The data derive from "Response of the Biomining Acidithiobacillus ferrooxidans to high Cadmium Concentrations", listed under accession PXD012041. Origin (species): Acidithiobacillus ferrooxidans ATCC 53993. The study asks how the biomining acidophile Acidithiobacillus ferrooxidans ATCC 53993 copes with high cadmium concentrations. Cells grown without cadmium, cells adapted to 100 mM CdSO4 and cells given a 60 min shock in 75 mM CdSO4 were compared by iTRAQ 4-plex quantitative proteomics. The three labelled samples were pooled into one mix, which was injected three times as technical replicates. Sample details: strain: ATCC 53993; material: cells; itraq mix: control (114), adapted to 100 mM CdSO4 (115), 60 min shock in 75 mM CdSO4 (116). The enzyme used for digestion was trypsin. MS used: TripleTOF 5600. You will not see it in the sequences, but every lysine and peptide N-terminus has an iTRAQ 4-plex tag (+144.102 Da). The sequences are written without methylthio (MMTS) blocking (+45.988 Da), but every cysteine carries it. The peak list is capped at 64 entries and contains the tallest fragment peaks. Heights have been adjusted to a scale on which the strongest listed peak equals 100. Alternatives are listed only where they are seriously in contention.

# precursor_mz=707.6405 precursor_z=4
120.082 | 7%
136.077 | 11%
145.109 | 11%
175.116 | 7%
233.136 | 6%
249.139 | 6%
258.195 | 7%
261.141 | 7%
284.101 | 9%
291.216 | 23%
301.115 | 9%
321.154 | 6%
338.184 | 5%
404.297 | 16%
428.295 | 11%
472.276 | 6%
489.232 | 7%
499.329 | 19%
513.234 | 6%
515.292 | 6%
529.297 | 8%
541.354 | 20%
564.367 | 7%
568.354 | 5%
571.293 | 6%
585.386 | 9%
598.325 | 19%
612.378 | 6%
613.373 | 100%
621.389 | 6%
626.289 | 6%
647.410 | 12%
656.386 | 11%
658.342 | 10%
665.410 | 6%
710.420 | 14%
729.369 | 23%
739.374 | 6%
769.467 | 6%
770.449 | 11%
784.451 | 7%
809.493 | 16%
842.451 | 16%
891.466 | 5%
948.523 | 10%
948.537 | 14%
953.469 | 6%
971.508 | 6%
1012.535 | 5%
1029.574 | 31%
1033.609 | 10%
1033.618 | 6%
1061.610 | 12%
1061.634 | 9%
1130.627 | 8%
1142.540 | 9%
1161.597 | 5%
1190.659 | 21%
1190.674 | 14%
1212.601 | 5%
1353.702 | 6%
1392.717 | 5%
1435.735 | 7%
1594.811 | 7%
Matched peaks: y1+ (291.216), y2+ (404.297), y3+ (541.354), y4+ (656.386), y5+ (769.467), y7+ (1029.574), y7++ (515.292), y8+ (1130.627), y10+ (1392.717), b1+ (258.195), b3+ (428.295), b4+ (499.329), b5+ (613.373), b6+ (710.420), b7+ (809.493), y7-NH3+ (1012.535), b10-NH3+ (1061.634), int. PYLD (489.232), int. PYLDH (626.289), int. PYLDHL (739.374), immonium F (120.082), immonium Y (136.077), whole tag (145.109)
Shortlist: {"LLGANPVIVGTAGQDFTPYLDHLK": "99%"}
PTMs: only the fixed ones
Theoretical neutral mass: 2826.5524 Da
Precursor error: -6.9 ppm
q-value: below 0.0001
From protein: Carbohydrate kinase family protein (DN052_05620, A0A2W1K6P3)
Location: 59-82
Measured neutral mass: 2826.533 Da
Order taken from the database: L2-G3, I8-Q14, D15-F16, P18-Y19